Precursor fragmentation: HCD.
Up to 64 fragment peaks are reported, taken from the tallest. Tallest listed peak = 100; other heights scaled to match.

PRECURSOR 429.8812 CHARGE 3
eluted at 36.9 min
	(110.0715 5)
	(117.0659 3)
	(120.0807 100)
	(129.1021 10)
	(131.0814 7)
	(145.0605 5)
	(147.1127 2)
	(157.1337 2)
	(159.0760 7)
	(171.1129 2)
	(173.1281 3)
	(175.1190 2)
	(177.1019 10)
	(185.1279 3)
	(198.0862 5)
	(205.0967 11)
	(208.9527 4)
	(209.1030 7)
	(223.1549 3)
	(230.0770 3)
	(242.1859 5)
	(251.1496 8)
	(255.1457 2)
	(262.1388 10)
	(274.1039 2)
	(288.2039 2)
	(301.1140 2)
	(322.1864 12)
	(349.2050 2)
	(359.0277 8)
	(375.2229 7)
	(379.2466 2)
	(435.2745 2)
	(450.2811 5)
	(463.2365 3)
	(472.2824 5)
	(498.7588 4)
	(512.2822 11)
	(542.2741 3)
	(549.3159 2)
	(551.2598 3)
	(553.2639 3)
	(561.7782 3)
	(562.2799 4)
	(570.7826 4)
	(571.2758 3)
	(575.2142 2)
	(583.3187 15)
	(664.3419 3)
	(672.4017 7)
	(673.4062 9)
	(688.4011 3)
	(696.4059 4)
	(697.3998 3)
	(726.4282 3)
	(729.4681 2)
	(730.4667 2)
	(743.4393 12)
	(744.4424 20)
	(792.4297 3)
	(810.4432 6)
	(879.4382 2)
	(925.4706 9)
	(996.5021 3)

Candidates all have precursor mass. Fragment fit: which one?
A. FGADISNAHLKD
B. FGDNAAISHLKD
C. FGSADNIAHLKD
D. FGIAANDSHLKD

Answer: C
In terms of matched b and y ions, the counts are 7 for A, 6 for B, 13 for C and 6 for D.

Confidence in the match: very high, 99%
Peak labels: immonium H (110.07), GS-CO internal (117.07), immonium F (120.08), SA-CO internal (131.08), GS internal (145.06), IA-CO internal (157.13), SA internal (159.08), a2 (177.10), IA internal (185.13), b2 (205.10), AH internal (209.10), HL-CO internal (223.15), DN internal (230.08), LK internal (242.19), HL internal (251.15), y2 (262.14), SAD internal (274.10), ADN internal (301.11), IAH internal (322.19), y3 (375.22), HLK internal (379.25), AHLK internal (450.28), y8++ (463.24), y9++ (498.76), y4 (512.28), y10++ (542.27), y11-H2O++ (561.78), y11-H2O++ iso1 (562.28), y11++ (570.78), b6-NH3 (575.21), y5 (583.32), y6 (696.41), y7-H2O (792.43), y7 (810.44), y8 (925.47), y9 (996.50)